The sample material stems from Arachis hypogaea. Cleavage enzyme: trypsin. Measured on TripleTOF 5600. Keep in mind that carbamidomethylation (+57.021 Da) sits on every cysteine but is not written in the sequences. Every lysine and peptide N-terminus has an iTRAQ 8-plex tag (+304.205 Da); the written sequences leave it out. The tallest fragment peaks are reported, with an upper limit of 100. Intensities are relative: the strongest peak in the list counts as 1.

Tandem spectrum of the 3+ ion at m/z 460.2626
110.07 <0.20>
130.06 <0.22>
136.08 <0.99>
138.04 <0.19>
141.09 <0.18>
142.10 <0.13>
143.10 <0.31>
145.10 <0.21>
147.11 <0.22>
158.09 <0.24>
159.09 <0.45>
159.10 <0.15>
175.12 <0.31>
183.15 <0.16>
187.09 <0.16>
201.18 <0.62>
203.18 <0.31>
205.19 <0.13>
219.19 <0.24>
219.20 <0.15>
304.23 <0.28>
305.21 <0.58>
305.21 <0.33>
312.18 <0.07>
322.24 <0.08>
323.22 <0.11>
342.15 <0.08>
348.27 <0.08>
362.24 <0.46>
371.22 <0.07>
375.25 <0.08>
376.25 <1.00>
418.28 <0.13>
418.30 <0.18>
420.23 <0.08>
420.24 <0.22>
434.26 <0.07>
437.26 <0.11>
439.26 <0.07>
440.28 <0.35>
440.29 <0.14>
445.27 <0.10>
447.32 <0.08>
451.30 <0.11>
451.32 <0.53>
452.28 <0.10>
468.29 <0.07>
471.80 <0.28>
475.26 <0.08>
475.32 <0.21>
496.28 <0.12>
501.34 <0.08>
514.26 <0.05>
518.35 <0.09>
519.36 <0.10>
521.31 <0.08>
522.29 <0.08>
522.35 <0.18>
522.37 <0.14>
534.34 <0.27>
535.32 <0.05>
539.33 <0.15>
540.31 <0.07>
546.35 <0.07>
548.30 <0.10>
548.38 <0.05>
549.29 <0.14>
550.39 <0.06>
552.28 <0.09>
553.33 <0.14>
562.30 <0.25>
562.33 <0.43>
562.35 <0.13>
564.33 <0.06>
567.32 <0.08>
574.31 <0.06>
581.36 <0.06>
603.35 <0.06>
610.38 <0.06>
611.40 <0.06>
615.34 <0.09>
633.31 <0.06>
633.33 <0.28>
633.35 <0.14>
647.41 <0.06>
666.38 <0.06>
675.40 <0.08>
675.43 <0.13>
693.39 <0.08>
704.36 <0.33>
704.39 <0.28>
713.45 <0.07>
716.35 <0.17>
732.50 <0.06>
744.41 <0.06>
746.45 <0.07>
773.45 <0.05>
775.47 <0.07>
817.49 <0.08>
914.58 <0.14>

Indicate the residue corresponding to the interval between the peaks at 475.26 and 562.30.
The peaks are 87.04 apart, matching serine (S) with residue mass 87.03.

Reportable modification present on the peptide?
No reportable modification.

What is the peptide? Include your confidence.
AWIAASSNVR - 99%

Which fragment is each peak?
| m/z | ion |
|---|---|
| 175.12 | y1 |
| 475.26 | y4 |
| 562.30 | y5 |
| 633.33 | y6 |
| 704.36 | y7 |
| 376.25 | b1 |
| 562.33 | b2 |
| 675.40 | b3 |
| 746.45 | b4 |
| 817.49 | b5 |
| 158.09 | y1-NH3 |
| 534.34 | a2 |
| 647.41 | a3 |
| 159.09 | imm(W) |
| 305.21 | cleaved tag |

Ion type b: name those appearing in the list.
b1, b2, b3, b4 and b5.

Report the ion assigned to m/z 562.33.
The ion observed at m/z 562.33 is b2. It represents the first 2 residues (AW), charge 1+.